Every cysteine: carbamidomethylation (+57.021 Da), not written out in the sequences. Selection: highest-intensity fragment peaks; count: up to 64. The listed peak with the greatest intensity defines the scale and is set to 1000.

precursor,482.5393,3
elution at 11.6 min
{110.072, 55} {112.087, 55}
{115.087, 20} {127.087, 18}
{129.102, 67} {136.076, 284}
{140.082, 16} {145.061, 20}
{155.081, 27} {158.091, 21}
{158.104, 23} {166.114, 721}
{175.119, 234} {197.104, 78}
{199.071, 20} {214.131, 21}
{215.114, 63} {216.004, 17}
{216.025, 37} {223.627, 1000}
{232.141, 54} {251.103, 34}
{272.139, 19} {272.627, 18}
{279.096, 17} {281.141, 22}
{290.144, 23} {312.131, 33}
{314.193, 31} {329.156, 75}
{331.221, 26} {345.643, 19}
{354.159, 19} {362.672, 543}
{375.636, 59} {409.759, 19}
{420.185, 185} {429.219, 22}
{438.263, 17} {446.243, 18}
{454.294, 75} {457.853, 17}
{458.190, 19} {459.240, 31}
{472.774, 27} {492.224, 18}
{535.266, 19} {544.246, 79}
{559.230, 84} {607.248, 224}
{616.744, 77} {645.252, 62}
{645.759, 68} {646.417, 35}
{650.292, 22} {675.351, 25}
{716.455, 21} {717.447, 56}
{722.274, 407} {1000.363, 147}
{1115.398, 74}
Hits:
1. GRDYDDYDDRR, 0.99
Elemental formula: C58H84N20O24; Calculated monoisotopic mass: 1444.5967 Da; Precursor error: -0.5 ppm; Explained intensity: 82%; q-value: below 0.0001; From protein: ABC transporter ATP-binding protein (FRAAL1581, Q0RQD9); Residues: 151-161
Marked peaks:
| m/z | ion |
|---|---|
| 223.627 | y3++ |
| 166.114 | y2++ |
| 362.672 | y5++ |
| 722.274 | b6 |
| 136.076 | imm Y |
| 175.119 | y1 |
| 607.248 | b5 |
| 420.185 | y6++ |
| 1000.363 | b8 |
| 559.230 | y8++ |
| 544.246 | y4-NH3 |
| 197.104 | b2-NH3 |
| 616.744 | y9++ |
| 329.156 | b3 |
| 1115.398 | b9 |
| 215.114 | y3-NH3++ |
| 112.087 | imm R-NH3 |
| 251.103 | int DY-CO |
| 312.131 | b3-NH3 |
| 314.193 | y2-NH3 |
| 331.221 | y2 |
| 281.141 | y4++ |
| 429.219 | y3-NH3 |
| 214.131 | b2 |
| 158.091 | y1-NH3 |
| 354.159 | y5-NH3++ |
| 272.139 | y4-H2O++ |
| 492.224 | b4 |
| 446.243 | y3 |
| 272.627 | y4-NH3++ |
| 279.096 | int DY |

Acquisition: Organism: Frankia alni ACN14a. Conditions of this sample: strain: ACN14a. For digestion, trypsin was used. Acquisition instrument: Q Exactive.